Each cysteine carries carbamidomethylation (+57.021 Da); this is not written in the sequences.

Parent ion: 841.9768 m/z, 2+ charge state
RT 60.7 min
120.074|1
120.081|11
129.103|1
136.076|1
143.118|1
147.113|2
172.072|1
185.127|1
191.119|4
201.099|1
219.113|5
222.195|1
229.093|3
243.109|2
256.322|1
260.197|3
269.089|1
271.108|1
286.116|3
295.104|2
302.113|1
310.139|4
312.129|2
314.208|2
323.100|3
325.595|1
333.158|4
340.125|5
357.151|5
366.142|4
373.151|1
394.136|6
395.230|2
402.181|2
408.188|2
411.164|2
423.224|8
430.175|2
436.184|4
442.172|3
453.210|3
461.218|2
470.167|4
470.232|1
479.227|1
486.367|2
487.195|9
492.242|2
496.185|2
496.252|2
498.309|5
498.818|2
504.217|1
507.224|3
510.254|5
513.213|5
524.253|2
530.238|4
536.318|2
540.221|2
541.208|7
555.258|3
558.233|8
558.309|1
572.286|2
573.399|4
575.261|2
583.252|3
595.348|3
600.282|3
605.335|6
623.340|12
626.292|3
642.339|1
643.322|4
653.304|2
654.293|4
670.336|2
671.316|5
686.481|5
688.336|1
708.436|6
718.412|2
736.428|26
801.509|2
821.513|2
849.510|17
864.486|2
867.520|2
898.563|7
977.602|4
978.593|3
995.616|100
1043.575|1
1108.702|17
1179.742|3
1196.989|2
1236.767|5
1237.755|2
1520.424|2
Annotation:
* 147.11 = y1 +K
* 260.20 = y2 +I
* 486.37 = y4 +LI
* 573.40 = y5 +S
* 686.48 = y6 +L
* 801.51 = y7 +D
* 898.56 = y8 +P
* 995.62 = y9 +P
* 498.31 = y9(2+)
* 1108.70 = y10 +L
* 1179.74 = y11 +A
* 1236.77 = y12 +G
* 219.11 = b2 +FA
* 333.16 = b3 +N
* 504.22 = b5 +NG
* 575.26 = b6 +A
* 688.34 = b7 +L
* 129.10 = y1-18
* 977.60 = y9-18
* 978.59 = y9-17
* 201.10 = b2-18
* 430.18 = b4-17
* 487.20 = b5-17
* 558.23 = b6-17
* 670.34 = b7-18
* 671.32 = b7-17
* 191.12 = a2
* 172.07 = int(NG)
* 229.09 = int(NN)
* 243.11 = int(NGA)
* 286.12 = int(NNG)
* 310.14 = int(PPD)
* 314.21 = int(LSL)
* 357.15 = int(ANNG)
* 423.22 = int(LPPD)
* 510.25 = int(PPDLS)
* 623.34 = int(PPDLSL)
* 120.08 = immonium F
Best hit: FANNGALPPDLSLIIK 99%
Elemental formula: C78H127N19O22
Calculated mass: 1681.9403 Da
Explained intensity: 58%
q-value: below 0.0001
Protein: quinol--cytochrome-c reductase (FUG_LOCUS145488, A0A4E9DXK9)
Protein positions: 216-231
Protein's organism: Gibberella zeae

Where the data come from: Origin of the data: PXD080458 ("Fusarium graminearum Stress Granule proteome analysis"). Species: Fusarium graminearum. Sample details: extract: stress granule-enriched fraction. Proteins were subjected to digestion with trypsin. For these measurements the instrument was Q Exactive.